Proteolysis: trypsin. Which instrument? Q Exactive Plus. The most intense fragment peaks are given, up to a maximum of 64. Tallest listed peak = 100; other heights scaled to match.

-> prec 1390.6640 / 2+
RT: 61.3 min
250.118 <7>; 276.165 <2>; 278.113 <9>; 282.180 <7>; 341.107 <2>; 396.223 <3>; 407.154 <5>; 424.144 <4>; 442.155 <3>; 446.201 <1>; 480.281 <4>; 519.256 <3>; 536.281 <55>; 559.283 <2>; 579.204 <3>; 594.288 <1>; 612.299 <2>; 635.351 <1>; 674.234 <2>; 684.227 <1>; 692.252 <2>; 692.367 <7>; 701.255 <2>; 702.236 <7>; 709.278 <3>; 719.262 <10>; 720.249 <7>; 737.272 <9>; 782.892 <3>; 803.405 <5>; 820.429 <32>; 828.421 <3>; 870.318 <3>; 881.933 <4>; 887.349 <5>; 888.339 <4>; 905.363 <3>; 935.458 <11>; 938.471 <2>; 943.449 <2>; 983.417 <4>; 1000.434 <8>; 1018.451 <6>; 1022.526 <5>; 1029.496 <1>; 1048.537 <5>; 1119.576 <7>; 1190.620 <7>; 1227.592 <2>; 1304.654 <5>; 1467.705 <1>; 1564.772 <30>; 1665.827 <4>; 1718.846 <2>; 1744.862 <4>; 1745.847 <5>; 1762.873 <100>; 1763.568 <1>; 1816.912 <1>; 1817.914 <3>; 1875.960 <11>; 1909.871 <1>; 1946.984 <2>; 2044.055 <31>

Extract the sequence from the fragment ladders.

Precursor m/z 1390.6640, charge 2+, neutral mass 2779.313 Da.

From the C-terminus, the y series, with water plus one proton (19.018) as its origin:
y2 276.165: +257.147 = possibly E + K, or R + T
y4 536.281: +260.116 = possibly L/I + M(+15.99), or P + Y
y5 635.351: +99.070 = V
y6 692.367: +57.016 = G
y7 820.429: +128.062 = Q
y8 935.458: +115.029 = D
y9 1048.537: +113.079 = L/I
y10 1119.576: +71.039 = A
y11 1190.620: +71.044 = A
y12 1304.654: +114.034 = N
y13 1467.705: +163.051 = Y
y14 1564.772: +97.067 = P
y15 1665.827: +101.055 = T
y16 1762.873: +97.046 = P
y17 1875.960: +113.087 = L/I
y18 1946.984: +71.024 = A
y19 2044.055: +97.071 = P
Delta mass, final y ion to intact peptide (MH+): 736.27 = a gap of unknown composition

From a start of one proton (1.007), the b ions read from the N-terminal end:
b2 278.113: +277.106 = possibly N + Y
b3 407.154: +129.041 = E
b5 579.204: +172.050 = possibly D + G
b7 737.272: +158.068 = possibly A + S, or G + T
b9 905.363: +168.091 = possibly A + P
b10 1018.451: +113.088 = L/I

Result: [277.106]E[172.050][158.068]PALPTPYNAALDQGV[260.116][257.147], incomplete where a mass is shown. Leu and Ile weigh the same, so both are written L.

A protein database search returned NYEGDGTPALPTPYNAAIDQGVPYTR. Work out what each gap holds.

NY weighs 277.106, for the gap of 277.106.
GD weighs 172.048, for the gap of 172.050.
GT weighs 158.069, for the gap of 158.068.
PY weighs 260.116, for the gap of 260.116.
TR weighs 257.149, for the gap of 257.147.
The peptide's calculated mass is 2779.309 Da.

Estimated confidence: 0.99
Peak assignments: 250.118 [a2], 276.165 [y2], 278.113 [b2], 282.180 [int PAL], 407.154 [b3], 446.201 [int PYNA], 480.281 [int PALPT], 519.256 [y4-NH3], 536.281 [y4], 579.204 [b5], 635.351 [y5], 692.367 [y6], 709.278 [a7], 719.262 [b7-H2O], 720.249 [b7-NH3], 737.272 [b7], 782.892 [y14(2+)], 803.405 [y7-NH3], 820.429 [y7], 881.933 [y16(2+)], 887.349 [b9-H2O], 888.339 [b9-NH3], 905.363 [b9], 935.458 [y8], 938.471 [y17(2+)], 1000.434 [b10-H2O], 1018.451 [b10], 1022.526 [y19(2+)], 1048.537 [y9], 1119.576 [y10], 1190.620 [y11], 1304.654 [y12], 1467.705 [y13], 1564.772 [y14], 1665.827 [y15], 1744.862 [y16-H2O], 1745.847 [y16-NH3], 1762.873 [y16], 1875.960 [y17], 1946.984 [y18], 2044.055 [y19]